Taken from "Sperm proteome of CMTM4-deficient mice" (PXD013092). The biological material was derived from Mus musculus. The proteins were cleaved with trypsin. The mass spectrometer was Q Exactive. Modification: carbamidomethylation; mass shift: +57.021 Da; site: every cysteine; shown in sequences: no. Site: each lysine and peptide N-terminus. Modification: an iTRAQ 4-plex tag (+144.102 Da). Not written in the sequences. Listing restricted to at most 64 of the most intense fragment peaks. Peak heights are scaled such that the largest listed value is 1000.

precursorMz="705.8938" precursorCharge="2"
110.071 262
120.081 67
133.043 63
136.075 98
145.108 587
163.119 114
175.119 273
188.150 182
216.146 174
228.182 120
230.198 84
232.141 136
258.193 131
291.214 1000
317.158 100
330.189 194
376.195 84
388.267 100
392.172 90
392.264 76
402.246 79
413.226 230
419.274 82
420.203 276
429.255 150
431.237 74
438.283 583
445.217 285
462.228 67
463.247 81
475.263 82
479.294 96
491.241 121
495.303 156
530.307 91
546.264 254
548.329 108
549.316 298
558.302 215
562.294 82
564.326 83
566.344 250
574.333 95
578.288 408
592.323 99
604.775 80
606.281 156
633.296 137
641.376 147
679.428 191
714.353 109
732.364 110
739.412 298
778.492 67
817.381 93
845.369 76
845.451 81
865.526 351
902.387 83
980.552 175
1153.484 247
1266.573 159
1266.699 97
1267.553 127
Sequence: ANTN[+0.9840]SVIQFK [confident, 99%]
Chemical formula: C57[13C]6H103N15[15N]2O19; Intensity explained: 47%; Bonds covered: 9 of 9; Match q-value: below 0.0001; Protein's organism: Mus musculus; Neutral mass: 1409.773 Da; Order not shown by the fragments: none
Peak identities:
291.21 → y1
145.11 → intact tag
438.28 → y2
865.53 → y6
549.32 → y3-NH3
546.26 → b4
566.34 → y3
413.23 → b3-H2O
330.19 → b2
679.43 → y4
188.15 → a1
980.55 → y7
216.15 → b1
633.30 → b5
732.36 → b6
714.35 → b6-H2O
548.33 → y3-H2O
845.45 → b7
431.24 → b3
778.49 → y5
120.08 → immonium F